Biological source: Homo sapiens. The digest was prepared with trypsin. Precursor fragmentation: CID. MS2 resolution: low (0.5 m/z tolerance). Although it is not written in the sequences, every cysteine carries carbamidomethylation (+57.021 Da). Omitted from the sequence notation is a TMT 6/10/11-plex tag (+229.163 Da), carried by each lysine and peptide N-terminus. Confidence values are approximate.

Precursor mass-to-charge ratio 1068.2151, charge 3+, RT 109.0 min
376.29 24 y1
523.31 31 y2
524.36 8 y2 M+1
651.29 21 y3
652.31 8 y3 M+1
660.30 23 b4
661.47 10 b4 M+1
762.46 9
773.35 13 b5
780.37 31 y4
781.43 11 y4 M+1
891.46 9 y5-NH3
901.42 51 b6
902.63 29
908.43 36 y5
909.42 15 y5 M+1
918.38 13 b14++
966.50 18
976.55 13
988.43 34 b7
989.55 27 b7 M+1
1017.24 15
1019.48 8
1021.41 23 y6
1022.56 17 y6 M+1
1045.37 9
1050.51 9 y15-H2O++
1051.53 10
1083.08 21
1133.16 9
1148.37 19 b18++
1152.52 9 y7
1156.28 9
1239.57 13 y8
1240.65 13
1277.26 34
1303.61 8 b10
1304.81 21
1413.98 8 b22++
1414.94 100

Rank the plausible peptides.
VSMILQSPAFCEELESMIQEQFK - 99%